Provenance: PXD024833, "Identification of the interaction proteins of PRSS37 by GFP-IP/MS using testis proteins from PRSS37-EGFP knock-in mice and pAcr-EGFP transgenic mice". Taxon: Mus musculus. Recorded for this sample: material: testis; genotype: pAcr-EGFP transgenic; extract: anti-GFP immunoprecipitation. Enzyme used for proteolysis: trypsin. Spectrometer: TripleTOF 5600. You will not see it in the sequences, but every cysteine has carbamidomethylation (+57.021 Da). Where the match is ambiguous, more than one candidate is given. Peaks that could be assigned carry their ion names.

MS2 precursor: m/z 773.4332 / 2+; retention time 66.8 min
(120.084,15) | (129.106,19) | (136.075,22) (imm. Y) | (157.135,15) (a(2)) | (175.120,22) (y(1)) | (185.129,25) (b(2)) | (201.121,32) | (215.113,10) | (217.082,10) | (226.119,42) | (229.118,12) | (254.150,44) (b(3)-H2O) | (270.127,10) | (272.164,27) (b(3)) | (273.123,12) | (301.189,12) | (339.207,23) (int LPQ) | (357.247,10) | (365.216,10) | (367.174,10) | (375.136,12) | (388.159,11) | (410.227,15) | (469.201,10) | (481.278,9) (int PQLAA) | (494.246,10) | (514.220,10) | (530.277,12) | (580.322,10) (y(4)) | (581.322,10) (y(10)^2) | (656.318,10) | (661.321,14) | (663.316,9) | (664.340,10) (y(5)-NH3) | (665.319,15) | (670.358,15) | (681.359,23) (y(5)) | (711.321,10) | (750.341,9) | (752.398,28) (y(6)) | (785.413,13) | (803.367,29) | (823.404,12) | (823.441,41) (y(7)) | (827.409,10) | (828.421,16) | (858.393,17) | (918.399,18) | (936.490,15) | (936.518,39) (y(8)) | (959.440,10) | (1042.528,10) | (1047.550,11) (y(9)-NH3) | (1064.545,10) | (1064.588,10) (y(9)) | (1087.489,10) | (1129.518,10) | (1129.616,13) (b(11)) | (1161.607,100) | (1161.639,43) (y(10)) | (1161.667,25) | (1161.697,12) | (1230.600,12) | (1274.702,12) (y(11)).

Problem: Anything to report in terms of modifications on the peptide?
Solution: No, there is none to report.

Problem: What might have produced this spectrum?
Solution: ALSLPQLAATYLER (99%)

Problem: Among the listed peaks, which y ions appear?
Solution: y1, y4, y5, y6, y7, y8, y9, y10 and y11.

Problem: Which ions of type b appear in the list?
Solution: b2, b3 and b11.

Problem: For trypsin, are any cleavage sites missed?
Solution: Missed cleavages: none.

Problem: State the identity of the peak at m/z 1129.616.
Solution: m/z 1129.616 is due to b(11), that is, the first 11 residues (ALSLPQLAATY), charge 1+.